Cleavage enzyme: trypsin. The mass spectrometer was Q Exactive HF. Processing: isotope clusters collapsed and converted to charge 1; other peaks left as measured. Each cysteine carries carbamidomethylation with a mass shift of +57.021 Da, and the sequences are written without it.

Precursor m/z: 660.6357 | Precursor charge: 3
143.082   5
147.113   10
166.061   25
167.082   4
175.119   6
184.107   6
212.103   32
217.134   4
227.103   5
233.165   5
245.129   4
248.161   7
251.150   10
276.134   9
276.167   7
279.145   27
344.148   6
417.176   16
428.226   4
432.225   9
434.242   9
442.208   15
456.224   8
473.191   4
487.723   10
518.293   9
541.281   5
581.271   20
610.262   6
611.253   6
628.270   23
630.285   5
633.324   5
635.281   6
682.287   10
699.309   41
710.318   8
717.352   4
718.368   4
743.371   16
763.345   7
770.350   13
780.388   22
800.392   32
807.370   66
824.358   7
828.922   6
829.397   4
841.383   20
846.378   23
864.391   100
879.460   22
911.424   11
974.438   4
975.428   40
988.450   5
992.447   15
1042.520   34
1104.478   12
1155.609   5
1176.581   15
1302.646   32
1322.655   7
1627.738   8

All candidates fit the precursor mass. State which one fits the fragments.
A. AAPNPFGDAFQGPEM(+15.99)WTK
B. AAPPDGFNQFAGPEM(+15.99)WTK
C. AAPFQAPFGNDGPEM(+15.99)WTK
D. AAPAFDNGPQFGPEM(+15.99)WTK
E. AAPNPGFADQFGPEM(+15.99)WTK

AAPNPFGDAFQGPEM(+15.99)WTK, choice A.

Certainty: very high, 99%
Fragment annotation:
b2: 143.082
y1: 147.113
y2: 248.161
internal PFGD: 417.176
y3: 434.242
internal PNPF: 456.224
y8-H2O++: 487.723
y4: 581.271
internal PNPFGD: 628.270
internal PFGDAF: 635.281
y5: 710.318
y6-CH4SO: 743.371
b8: 770.350
y7-CH4SO: 800.392
y6: 807.370
b9-NH3: 824.358
b9: 841.383
y7-H2O: 846.378
y7: 864.391
y8-H2O: 974.438
y8-NH3: 975.428
b10: 988.450
y8: 992.447